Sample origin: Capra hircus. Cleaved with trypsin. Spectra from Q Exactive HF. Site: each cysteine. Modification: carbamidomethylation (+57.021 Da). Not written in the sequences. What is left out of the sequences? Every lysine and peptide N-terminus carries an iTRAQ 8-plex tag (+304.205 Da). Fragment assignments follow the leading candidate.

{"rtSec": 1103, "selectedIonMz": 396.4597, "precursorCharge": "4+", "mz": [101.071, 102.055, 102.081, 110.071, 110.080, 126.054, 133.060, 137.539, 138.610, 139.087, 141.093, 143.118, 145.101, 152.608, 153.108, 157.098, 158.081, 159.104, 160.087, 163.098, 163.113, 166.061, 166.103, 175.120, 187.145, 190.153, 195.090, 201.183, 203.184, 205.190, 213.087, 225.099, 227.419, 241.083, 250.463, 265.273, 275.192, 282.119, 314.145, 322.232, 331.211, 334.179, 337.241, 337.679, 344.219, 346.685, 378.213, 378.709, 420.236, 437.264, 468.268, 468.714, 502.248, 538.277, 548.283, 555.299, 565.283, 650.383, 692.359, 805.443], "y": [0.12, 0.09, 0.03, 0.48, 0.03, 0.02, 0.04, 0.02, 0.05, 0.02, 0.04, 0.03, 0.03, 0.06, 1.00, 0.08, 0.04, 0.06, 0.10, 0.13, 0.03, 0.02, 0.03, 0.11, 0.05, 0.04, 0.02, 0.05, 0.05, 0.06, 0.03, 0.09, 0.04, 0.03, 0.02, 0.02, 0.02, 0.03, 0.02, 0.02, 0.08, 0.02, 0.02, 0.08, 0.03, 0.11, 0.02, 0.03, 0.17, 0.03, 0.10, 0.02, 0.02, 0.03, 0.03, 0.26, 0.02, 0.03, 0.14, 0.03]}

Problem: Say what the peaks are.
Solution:
175.12  y1 +R
331.21  y3 +GV
468.27  y4 +H
555.30  y5 +S
692.36  y6 +H
346.69  y6^2
805.44  y7 +L
420.24  b1 +D
538.28  y5-NH3
337.68  y6-H2O^2
282.12  int SHG
101.07  imm. Q
102.06  imm. E
110.07  imm. H

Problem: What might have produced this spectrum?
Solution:
#1 DQETLHSHGVR 99%